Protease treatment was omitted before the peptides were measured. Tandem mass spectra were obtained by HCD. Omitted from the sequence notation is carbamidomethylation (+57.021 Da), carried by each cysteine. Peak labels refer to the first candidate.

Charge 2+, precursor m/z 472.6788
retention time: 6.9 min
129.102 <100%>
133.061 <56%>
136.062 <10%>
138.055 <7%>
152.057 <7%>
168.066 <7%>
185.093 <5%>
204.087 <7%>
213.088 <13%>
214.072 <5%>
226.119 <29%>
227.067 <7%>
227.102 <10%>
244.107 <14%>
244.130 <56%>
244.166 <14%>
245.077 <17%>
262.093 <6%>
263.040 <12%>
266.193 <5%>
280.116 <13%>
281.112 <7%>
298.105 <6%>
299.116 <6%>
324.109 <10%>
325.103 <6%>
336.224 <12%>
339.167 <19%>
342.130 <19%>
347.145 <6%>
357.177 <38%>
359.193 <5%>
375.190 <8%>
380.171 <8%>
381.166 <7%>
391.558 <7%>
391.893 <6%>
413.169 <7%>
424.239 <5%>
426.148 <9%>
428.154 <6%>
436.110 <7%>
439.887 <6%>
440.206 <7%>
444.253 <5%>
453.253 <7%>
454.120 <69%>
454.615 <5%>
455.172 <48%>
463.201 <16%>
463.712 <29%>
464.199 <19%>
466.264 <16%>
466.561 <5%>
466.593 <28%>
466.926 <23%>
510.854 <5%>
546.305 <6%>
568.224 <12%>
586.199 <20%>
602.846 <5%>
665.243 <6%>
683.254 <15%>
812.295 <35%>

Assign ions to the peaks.
y1 +N = 133.061, b2 +DP = 213.088, b3 +E = 342.130, b5 +PE = 568.224, b6 +D = 683.254, b7 +E = 812.295, y2-NH3 = 245.077, y5-NH3 = 586.199, b6-H2O = 665.243, a2 = 185.093

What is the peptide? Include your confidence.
{"DPEPEDEN": "99%"}

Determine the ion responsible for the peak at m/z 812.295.
Identity of m/z 812.295: b7 - the first 7 residues (DPEPEDE), charge 1+.

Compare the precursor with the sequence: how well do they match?
From the calculated m/z, 472.6776, an error of +2.5 ppm follows.

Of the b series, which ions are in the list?
b2, b3, b5, b6 and b7.

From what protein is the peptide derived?
NADH dehydrogenase [ubiquinone] 1 beta subcomplex subunit 11, mitochondrial (NDUFB11, Q9NX14), residues 58 to 65.